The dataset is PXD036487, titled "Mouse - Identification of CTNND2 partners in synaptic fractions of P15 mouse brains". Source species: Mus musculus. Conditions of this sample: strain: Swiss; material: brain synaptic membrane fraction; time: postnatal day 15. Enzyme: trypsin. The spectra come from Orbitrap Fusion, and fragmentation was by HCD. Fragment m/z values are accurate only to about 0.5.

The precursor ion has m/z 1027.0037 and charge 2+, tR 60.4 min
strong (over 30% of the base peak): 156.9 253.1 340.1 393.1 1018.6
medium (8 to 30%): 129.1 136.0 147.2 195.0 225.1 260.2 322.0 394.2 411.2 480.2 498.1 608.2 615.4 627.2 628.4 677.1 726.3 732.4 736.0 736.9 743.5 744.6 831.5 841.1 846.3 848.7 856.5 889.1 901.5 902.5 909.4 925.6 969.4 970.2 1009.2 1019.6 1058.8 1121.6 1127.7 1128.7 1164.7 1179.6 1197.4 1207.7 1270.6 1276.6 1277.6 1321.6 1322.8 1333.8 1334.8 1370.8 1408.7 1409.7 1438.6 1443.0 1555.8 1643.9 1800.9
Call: DHSASFSNSTYLQNQLLK
Chance of being right: 99%
Next best: none
Modifications: none
Monoisotopic mass: 2051.9912 Da
Explained intensity: 53%
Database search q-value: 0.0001
Source protein: Myotubularin-related protein 13 (Sbf2, E9PXF8)
Species: Mus musculus
Neutral mass: 2051.993 Da
Peaks accounted for:
b2: 253.1
b4-H2O: 393.1
b3: 340.1
y6: 743.5
b4: 411.2
b8: 846.3
b15 2+: 841.1
y8: 1019.6
y12: 1408.7
y10: 1207.7
a2: 225.1
y12 13C: 1409.7
b5-H2O: 480.2
b5: 498.1
y5: 615.4
y7: 856.5
y11 13C: 1322.8
y11: 1321.6
b11: 1197.4
y1-H2O: 129.1
b3-H2O: 322.0
y16: 1800.9
b4-H2O 13C: 394.2
y1: 147.2
b6-H2O: 627.2
y2: 260.2
y6-NH3: 726.3
y17 2+: 969.4
y6 13C: 744.6
b13: 1438.6
Imm-Y: 136.0
y13: 1555.8